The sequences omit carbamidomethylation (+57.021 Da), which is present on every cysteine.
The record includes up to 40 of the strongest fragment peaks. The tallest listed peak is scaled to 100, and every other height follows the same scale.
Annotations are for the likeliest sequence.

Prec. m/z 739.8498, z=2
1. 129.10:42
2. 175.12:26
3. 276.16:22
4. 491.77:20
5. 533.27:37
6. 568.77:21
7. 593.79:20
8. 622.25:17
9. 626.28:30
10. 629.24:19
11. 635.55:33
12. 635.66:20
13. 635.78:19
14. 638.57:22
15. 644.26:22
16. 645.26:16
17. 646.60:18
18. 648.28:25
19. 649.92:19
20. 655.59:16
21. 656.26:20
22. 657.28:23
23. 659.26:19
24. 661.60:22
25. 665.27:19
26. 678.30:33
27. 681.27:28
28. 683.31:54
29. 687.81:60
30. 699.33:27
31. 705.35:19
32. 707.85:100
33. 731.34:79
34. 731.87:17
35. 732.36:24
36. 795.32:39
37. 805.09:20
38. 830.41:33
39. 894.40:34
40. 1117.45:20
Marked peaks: 175.12 = y1, 276.16 = y2, 533.27 = y5, 795.32 = y7, 894.40 = y8, 568.77 = y10++, 626.28 = y11++, 683.31 = y12++, 830.41 = y8-CH4SO, 707.85 = precursor-CH4SO++, 731.34 = precursor-NH3++
Candidate sequences:
#1 INDNKVM(ox)DGAETR: 99%
Mods: oxidation on M7
Molecular formula: C58H99N19O24S
Monoisotopic mass: 1477.6831 Da
Precursor mass error: +1.3 ppm
Intensity explained: 41%
Bonds covered: 8 of 12
Neutral mass: 1477.685 Da

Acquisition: Enzymatic digestion was performed using trypsin. Fragment spectra were generated by HCD and measured on LTQ Orbitrap Elite.